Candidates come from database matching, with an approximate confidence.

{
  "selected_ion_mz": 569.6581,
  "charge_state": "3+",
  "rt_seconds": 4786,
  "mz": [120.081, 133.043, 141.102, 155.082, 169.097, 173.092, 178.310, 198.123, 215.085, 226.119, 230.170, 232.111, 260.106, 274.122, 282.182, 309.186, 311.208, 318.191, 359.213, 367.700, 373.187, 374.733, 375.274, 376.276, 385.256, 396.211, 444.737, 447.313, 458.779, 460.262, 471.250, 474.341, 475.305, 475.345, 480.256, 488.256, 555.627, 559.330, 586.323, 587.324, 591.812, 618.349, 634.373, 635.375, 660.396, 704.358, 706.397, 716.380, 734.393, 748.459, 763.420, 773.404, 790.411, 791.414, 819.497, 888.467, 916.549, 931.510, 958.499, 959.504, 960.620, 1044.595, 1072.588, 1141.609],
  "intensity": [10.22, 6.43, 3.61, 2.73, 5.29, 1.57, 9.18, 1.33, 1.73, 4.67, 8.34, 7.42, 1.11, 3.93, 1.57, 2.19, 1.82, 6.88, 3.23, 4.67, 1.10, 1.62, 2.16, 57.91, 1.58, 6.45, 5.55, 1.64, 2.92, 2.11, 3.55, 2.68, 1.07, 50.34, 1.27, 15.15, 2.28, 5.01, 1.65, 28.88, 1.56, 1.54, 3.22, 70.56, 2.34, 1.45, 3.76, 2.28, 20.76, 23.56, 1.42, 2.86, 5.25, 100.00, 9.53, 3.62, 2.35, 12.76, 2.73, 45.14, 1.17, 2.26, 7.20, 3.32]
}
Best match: [+229.1629]-EEVFGPALC[+57.0215]VK[+229.1629]
Confidence in the match: 99%
Alternatives: none close
Mods: a TMT 6/10/11-plex tag on the N-terminus, carbamidomethylation on C9 and a TMT 6/10/11-plex tag on K11
Share of listed intensity explained: 88%
Bond coverage: 10 of 10
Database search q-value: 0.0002
Source protein: Aminoaldehyde dehydrogenase ALDH10A9, peroxisomal (ALDH10A9, Q9STS1)
Neutral mass: 1705.952 Da
Order not fixed by the main ion series: none
Peak identities: 120.081 = F immonium, 133.043 = C(cam) immonium, 141.102 = PA-CO internal, 155.082 = GP internal, 169.097 = PA internal, 226.119 = GPA internal, 230.170 = whole tag, 232.111 = C[+57.0215]V-CO internal, 260.106 = C[+57.0215]V internal, 274.122 = LC[+57.0215] internal, 282.182 = PAL internal, 318.191 = y3 2+, 359.213 = b1, 373.187 = FGPA internal, 374.733 = y4 2+, 376.276 = y1, 458.779 = y6 2+, 460.262 = a2, 475.345 = y2, 488.256 = b2, 559.330 = a3, 587.324 = b3, 618.349 = y3-NH3, 635.375 = y3, 706.397 = a4, 716.380 = b4-H2O, 734.393 = b4, 748.459 = y4, 763.420 = a5, 773.404 = b5-H2O, 791.414 = b5, 819.497 = y5, 888.467 = b6, 916.549 = y6, 931.510 = a7, 959.504 = b7, 1044.595 = a8, 1072.588 = b8

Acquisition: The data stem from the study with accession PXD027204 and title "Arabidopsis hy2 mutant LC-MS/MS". Taxonomy: Arabidopsis thaliana. The sample: strain: Col-4; material: seedlings; genotype: wild type; medium: half-strength Murashige and Skoog, 1% sucrose, agar; fraction: 5. Peptides were generated by digestion with trypsin. Which instrument and fragmentation? Orbitrap Fusion Lumos and HCD.